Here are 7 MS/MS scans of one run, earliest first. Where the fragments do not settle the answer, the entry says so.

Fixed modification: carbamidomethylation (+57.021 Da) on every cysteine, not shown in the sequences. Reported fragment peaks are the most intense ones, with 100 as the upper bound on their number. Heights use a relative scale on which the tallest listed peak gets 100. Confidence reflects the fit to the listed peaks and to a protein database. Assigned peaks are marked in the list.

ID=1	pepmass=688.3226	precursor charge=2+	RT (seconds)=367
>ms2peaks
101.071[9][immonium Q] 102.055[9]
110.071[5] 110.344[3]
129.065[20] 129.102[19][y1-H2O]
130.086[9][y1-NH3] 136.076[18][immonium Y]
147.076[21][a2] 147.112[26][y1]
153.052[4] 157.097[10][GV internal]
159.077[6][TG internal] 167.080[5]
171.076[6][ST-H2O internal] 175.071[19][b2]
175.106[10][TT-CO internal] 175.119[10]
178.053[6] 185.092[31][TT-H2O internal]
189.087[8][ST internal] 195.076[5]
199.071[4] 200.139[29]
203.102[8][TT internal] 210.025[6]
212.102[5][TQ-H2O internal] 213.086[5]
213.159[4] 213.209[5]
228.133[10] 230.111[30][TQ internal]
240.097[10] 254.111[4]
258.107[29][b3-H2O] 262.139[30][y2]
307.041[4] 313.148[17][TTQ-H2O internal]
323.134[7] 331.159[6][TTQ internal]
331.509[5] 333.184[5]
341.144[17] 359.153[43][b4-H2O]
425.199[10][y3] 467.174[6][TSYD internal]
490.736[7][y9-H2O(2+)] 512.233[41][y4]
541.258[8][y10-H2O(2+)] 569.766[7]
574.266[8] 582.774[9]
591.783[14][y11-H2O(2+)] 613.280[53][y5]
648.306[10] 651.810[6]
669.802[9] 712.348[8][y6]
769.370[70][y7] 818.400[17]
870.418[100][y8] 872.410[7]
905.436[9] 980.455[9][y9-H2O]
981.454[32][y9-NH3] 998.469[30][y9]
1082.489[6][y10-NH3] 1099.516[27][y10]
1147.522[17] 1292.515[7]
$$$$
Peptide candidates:
1. SSTTQTGVTSYDK picked at isotope +1 | 0.99
Modified residues: none
Backbone bonds with an ion: 11 of 12
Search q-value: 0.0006
Observed mass: 1374.631 Da (M+1 peak)

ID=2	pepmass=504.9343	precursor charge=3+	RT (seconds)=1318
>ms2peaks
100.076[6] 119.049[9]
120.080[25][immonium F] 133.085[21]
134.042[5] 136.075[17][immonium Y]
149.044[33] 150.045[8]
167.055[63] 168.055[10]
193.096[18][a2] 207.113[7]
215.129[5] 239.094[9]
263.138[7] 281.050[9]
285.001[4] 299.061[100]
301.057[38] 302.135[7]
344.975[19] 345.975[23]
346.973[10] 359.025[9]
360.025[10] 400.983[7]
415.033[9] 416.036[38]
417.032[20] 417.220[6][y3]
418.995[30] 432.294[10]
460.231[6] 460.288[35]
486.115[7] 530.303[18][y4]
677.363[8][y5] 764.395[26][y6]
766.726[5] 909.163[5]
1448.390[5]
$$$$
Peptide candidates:
1. GYSDVLISFLNQR picked at isotope +1 | 0.80
2. anything else | 0.20
Observed mass: 1511.781 Da (M+1 peak)

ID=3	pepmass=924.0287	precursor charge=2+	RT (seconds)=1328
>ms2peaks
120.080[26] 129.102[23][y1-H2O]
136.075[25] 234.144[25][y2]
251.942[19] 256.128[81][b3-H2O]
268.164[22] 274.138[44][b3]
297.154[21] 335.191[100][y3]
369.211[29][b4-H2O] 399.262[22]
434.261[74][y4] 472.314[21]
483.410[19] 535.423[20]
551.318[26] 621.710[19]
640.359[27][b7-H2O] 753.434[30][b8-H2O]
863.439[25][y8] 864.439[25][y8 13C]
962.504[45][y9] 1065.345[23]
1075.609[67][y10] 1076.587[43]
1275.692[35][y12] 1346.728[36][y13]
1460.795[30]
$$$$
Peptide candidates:
1. TATLLASLLVDNSIVTSK picked at isotope +1 | 0.99
Modified residues: none
Backbone bonds with an ion: 9 of 17
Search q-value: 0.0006
Observed mass: 1846.043 Da (M+1 peak)

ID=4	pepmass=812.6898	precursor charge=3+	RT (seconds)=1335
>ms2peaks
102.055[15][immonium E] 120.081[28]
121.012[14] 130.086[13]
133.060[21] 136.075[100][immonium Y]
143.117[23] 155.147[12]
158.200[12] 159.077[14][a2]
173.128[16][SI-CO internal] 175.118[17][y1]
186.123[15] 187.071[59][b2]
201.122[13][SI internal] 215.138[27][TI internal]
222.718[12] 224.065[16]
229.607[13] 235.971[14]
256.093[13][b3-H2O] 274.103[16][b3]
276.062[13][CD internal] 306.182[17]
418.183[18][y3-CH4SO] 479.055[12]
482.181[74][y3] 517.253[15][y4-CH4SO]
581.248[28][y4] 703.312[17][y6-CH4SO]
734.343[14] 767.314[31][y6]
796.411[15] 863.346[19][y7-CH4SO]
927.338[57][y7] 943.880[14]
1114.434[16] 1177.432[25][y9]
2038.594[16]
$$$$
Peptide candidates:
1. GESIADTIQTLESYCDAVCM(ox)R picked at isotope +1 | 0.90
Modified residues: oxidation on M20
Backbone bonds with an ion: 8 of 20
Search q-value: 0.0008
Observed mass: 2435.048 Da (M+1 peak)

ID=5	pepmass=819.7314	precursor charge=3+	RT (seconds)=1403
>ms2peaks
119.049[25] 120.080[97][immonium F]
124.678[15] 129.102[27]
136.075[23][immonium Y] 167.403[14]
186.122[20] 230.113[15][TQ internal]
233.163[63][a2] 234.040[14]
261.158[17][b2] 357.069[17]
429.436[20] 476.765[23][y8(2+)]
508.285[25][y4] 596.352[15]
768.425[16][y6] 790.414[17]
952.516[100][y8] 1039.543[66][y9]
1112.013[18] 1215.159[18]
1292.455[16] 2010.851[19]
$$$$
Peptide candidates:
1. FIEEYSTQFDGVSPSFLSFVR picked at isotope +2 | 0.85
2. anything else | 0.15
Modified residues: none
Backbone bonds with an ion: 5 of 20
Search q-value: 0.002
Observed mass: 2456.172 Da (M+2 peak)

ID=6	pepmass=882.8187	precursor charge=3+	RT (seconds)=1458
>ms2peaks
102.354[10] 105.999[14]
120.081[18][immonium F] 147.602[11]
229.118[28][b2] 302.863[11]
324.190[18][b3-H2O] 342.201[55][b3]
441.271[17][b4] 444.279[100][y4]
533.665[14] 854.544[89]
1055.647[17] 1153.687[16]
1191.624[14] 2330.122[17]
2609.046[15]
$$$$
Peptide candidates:
1. EVLVFGN(deam)GAAM(ox)GAASVVSLPTLVPSLK picked at isotope +2 | 0.40
2. EVLVFGNGAAM(ox)GAASVVSLPTLVPSLK picked at isotope +3 | 0.15
3. anything else | 0.45
Deamidation and a 13C precursor both add about 1 Da.
Observed mass: 2645.434 Da (M+2 peak)

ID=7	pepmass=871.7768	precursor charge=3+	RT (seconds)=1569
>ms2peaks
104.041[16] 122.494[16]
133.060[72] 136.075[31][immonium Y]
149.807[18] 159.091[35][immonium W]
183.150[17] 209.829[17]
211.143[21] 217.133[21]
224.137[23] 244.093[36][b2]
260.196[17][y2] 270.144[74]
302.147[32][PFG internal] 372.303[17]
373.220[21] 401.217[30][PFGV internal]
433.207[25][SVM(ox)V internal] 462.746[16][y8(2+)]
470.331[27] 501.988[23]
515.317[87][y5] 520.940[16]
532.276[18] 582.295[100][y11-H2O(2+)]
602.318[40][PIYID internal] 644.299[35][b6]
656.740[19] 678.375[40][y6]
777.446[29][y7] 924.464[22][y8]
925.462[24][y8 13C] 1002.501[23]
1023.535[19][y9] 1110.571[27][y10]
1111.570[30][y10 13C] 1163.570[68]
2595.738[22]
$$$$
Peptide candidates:
1. DQPFGVPIYIDWASVM(ox)VYPSAIK picked at isotope +1 | 0.90
Modified residues: oxidation on M16
Backbone bonds with an ion: 9 of 22
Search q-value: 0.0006
Observed mass: 2612.309 Da (M+1 peak)

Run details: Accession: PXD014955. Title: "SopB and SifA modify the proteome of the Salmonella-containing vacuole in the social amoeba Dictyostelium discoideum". The study's record names Dictyostelium discoideum and Salmonella enterica subsp. enterica serovar Typhimurium str. 14028S. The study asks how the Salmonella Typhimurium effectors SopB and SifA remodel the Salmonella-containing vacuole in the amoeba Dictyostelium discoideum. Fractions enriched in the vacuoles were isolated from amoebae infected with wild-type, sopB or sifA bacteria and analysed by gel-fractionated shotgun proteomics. Sample conditions: fraction: gel slice 2. Digest: trypsin. Fragmentation by HCD; spectra measured on Q Exactive.